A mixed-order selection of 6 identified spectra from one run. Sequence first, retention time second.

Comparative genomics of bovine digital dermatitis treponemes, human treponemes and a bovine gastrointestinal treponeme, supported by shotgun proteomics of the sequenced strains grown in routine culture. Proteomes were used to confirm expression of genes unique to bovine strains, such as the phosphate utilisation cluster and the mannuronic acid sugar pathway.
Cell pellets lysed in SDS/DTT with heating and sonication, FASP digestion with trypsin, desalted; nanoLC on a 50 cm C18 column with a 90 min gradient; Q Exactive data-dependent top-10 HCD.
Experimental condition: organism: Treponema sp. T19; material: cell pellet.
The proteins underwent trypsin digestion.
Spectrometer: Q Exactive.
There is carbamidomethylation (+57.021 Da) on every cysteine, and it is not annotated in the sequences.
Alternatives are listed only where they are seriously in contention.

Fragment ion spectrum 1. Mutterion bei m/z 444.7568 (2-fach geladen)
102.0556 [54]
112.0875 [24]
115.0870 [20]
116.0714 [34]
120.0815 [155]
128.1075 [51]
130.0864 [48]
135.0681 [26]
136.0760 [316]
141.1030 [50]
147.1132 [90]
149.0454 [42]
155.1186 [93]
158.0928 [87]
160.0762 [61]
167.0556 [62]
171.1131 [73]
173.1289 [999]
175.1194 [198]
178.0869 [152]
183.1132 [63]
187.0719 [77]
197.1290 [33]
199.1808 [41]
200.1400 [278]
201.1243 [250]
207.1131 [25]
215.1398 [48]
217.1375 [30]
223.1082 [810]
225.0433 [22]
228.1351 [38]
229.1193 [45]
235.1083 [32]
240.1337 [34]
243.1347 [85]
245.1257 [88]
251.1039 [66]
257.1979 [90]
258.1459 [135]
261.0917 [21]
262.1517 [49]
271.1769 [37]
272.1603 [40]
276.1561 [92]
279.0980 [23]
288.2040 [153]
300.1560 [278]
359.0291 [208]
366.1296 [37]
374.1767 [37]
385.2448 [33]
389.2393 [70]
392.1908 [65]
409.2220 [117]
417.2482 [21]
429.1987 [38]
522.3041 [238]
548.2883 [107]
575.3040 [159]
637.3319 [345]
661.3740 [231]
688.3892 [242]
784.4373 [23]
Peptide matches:
* SLLGEIEK (confidence 98%)
Peak labels:
y1+: 147.11
y2+: 276.16
y3+: 389.24
y5+: 575.30
y6+: 688.39
b2+: 201.12
y1-NH3+: 130.09
y2-H2O+: 258.15
b2-H2O+: 183.11
a2+: 173.13
int LGE: 300.16
int GEIE: 429.20
imm E: 102.06
Probably co-isolated: SYDIFSR/2 at m/z 444.22, with y1+ 175.12, b2+ 251.10, y2+ 262.15, b3+ 366.13, y3+ 409.22, y4+ 522.30, y5+ 637.33
RT: 46.2 min

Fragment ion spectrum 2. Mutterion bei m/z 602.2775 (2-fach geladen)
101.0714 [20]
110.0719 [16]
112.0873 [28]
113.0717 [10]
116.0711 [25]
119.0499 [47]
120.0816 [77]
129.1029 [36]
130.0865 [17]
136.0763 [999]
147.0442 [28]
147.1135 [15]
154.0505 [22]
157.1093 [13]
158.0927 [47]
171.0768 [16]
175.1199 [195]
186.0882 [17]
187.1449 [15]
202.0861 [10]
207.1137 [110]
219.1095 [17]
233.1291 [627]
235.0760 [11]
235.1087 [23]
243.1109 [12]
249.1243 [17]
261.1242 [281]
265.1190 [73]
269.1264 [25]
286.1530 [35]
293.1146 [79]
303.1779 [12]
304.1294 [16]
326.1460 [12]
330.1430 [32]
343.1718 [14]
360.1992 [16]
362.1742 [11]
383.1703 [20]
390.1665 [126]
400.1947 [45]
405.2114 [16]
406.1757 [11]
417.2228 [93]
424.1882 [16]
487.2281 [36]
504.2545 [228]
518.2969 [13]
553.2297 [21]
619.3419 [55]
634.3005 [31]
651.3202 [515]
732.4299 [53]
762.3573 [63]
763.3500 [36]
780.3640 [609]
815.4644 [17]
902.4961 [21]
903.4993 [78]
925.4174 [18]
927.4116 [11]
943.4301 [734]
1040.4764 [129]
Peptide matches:
* YPYEFSGGQR (confidence 99%)
Peak labels:
y1+: 175.12
y2+: 303.18
y3+: 360.20
y4+: 417.22
y5+: 504.25
y6+: 651.32
y7+: 780.36
y8+: 943.43
y9+: 1040.48
b2+: 261.12
b3+: 424.19
b4+: 553.23
y1-H2O+: 157.11
y1-NH3+: 158.09
y2-NH3+: 286.15
y3-NH3+: 343.17
y4-NH3+: 400.19
y5-NH3+: 487.23
y6-NH3+: 634.30
y7-H2O+: 762.36
y8-H2O+: 925.42
b2-H2O+: 243.11
b3-H2O+: 406.18
a2+: 233.13
int GQ: 186.09
int FS-CO: 207.11
int FS: 235.11
int YE-CO: 265.12
int YE: 293.11
int SGGQ: 330.14
int PYE: 390.17
imm Q: 101.07
imm R-NH3: 112.09
imm F: 120.08
imm Y: 136.08
RT: 38.5 min

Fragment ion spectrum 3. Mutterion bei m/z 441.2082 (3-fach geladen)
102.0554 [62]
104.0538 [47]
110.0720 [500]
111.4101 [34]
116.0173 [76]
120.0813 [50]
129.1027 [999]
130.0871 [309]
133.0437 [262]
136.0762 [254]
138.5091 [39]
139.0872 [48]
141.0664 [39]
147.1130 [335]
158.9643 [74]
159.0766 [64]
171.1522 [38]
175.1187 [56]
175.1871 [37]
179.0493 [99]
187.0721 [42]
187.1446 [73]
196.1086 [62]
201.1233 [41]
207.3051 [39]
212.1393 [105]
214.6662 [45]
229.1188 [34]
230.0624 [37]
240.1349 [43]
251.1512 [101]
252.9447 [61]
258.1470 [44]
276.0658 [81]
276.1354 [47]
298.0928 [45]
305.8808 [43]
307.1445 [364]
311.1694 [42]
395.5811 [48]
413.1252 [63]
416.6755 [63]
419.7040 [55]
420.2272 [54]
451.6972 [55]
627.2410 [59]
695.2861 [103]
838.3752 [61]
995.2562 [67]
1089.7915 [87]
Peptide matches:
* M[Oxidation]KTLHCDICK (confidence 99%)
Peak labels:
y1+: 147.11
y2+: 307.14
y3+: 420.23
y5+: 695.29
y6++: 416.68
b2+: 276.14
b7++: 451.70
y1-H2O+: 129.10
y1-NH3+: 130.09
b2-CH4SO+: 212.14
int HCD: 413.13
imm M: 104.05
imm H: 110.07
imm C(cam): 133.04
RT: 18.5 min

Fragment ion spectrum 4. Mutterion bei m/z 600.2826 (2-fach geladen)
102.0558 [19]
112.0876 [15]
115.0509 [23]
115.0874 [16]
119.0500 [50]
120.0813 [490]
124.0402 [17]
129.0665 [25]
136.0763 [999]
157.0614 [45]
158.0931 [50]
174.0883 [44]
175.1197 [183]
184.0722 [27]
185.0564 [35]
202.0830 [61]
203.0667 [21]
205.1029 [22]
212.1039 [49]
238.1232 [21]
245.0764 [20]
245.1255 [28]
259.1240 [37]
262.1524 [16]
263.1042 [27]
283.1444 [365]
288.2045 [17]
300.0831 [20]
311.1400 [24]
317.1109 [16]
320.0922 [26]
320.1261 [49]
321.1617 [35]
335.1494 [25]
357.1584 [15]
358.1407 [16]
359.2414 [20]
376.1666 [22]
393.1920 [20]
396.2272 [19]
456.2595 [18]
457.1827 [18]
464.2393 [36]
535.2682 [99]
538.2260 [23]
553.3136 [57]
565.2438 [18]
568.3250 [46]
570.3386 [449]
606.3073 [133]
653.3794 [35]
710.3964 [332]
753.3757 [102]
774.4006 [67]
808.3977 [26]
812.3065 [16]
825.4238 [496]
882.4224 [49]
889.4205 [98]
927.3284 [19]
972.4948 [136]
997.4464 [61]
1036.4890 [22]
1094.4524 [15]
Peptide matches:
* YFDGM[Oxidation]PNALR (confidence 99%)
Peak labels:
y1+: 175.12
y2+: 288.20
y3+: 359.24
y5+: 570.34
y7+: 774.40
y8+: 889.42
y9+: 1036.49
b2+: 311.14
y1-NH3+: 158.09
y4-NH3+: 456.26
y5-NH3+: 553.31
y6-CH4SO+: 653.38
y7-CH4SO+: 710.40
y8-CH4SO+: 825.42
y9-CH4SO+: 972.49
a2+: 283.14
int PN: 212.10
int FD: 263.10
int DGM[Oxidation]: 320.09
int FDG: 320.13
int PNAL: 396.23
imm R-NH3: 112.09
imm F: 120.08
imm Y: 136.08
RT: 38.8 min

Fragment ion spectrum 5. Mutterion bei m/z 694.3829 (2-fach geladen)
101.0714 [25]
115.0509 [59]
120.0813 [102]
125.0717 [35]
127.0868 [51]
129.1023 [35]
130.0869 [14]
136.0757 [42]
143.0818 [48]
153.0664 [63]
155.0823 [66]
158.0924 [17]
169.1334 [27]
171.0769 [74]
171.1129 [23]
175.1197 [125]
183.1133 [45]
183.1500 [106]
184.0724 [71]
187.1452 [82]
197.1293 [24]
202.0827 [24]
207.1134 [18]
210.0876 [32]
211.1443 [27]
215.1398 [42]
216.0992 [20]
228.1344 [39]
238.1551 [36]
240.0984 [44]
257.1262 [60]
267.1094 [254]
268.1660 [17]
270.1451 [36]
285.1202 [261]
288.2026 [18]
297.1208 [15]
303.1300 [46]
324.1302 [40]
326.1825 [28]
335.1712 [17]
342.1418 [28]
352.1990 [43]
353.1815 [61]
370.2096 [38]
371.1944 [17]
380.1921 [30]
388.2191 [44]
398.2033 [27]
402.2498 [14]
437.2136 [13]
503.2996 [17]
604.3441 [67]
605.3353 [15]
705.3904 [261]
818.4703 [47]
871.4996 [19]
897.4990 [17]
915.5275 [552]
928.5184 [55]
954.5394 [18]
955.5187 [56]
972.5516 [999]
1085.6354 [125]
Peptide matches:
* GGSTIGPITTTNLR (confidence 99%)
Peak labels:
y1+: 175.12
y2+: 288.20
y3+: 402.25
y4+: 503.30
y5+: 604.34
y6+: 705.39
y7+: 818.47
y8+: 915.53
y9+: 972.55
y10+: 1085.64
b2+: 115.05
b3+: 202.08
b4+: 303.13
y1-NH3+: 158.09
y9-H2O+: 954.54
y9-NH3+: 955.52
b3-H2O+: 184.07
b4-H2O+: 285.12
b5-H2O+: 398.20
int GP-CO: 127.09
int GP: 155.08
int IG: 171.11
int PI-CO: 183.15
int TI-CO: 187.15
int TI-H2O: 197.13
int PI: 211.14
int TI: 215.14
int TN: 216.10
int NL: 228.13
int IGP: 268.17
RT: 43.0 min

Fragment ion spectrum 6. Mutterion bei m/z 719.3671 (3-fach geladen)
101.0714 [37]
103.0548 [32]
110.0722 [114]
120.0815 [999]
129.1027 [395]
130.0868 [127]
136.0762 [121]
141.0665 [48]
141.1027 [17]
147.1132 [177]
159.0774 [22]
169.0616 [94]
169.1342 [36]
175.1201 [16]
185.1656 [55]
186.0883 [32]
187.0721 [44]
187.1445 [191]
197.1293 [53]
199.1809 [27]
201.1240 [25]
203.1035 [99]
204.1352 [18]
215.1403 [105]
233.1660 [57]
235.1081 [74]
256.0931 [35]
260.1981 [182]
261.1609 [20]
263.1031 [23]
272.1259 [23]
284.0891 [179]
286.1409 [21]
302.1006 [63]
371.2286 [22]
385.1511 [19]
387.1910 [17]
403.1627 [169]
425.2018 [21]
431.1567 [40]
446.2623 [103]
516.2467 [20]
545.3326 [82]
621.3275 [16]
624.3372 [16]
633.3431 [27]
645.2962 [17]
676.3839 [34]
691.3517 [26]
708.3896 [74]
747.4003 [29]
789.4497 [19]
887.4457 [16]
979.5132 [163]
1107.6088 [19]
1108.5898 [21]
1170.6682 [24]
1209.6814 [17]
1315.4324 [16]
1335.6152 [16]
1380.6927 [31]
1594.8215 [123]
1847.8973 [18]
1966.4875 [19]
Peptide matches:
* EGDFITLDGTKGDVYVGELK (confidence 99%)
Peak labels:
y1+: 147.11
y2+: 260.20
y4+: 446.26
y5+: 545.33
y6+: 708.39
y9+: 979.51
y10+: 1107.61
y12++: 633.34
y14++: 747.40
b2+: 187.07
b3+: 302.10
y1-H2O+: 129.10
y1-NH3+: 130.09
y3-H2O+: 371.23
y7-H2O+: 789.45
y12-H2O++: 624.34
b2-H2O+: 169.06
b3-H2O+: 284.09
b4-H2O+: 431.16
b6-H2O+: 645.30
a2+: 159.08
int IT-CO: 187.14
int IT-H2O: 197.13
int IT: 215.14
int FI-CO: 233.17
int DF-CO: 235.11
int FI: 261.16
int DF: 263.10
int GDV: 272.13
int LDG: 286.14
int TLDG: 387.19
imm F: 120.08
imm Y: 136.08
RT: 83.1 min